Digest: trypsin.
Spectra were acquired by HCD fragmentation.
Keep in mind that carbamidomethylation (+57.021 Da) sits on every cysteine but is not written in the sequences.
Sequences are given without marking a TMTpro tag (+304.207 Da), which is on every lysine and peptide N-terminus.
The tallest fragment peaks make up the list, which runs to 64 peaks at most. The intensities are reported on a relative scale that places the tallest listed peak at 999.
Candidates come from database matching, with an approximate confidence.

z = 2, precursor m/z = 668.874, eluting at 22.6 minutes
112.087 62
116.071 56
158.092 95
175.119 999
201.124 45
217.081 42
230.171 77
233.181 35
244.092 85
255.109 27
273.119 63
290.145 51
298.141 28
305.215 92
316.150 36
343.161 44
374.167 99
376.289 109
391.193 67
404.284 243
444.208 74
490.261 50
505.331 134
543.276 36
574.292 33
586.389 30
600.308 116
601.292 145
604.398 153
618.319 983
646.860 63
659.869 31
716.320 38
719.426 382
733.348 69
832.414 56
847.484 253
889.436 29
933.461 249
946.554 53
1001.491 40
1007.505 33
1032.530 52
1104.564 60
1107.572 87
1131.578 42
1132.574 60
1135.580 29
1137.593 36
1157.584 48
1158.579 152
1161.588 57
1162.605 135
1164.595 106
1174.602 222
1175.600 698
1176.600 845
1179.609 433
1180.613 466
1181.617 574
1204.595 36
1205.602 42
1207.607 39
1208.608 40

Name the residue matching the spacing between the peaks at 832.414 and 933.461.
The residue matching the gap of 101.047 is threonine (T), residue mass 101.048.

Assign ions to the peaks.
y1 +R 175.119, y2 +D 290.145, y3 +T 391.193, y4 +V 490.261, y5 +Q 618.319, y6 +D 733.348, y7 +V 832.414, y8 +T 933.461, b1 +V 404.284, b2 +T 505.331, b3 +V 604.398, b4 +D 719.426, b5 +Q 847.484, b6 +V 946.554, y1-NH3 158.092, y2-NH3 273.119, y3-NH3 374.167, y5-H2O 600.308, y5-NH3 601.292, y6-NH3 716.320, b3-H2O 586.389, a1 376.289, prec-H2O^2 659.869, internal TV 201.124, internal TD 217.081, internal DQ 244.092, internal TVD-H2O 298.141, internal TVD 316.150, internal VDQ 343.161, internal TVDQ 444.208, R-NH3 immonium 112.087, whole tag 305.215

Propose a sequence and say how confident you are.
VTVDQVTDR - confident, 99%

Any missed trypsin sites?
It has none.

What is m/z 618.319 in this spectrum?
The signal at m/z 618.319 corresponds to y5, namely the last 5 residues (QVTDR), charge 1+.

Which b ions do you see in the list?
b1, b2, b3, b4, b5 and b6.

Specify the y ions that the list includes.
y1, y2, y3, y4, y5, y6, y7 and y8.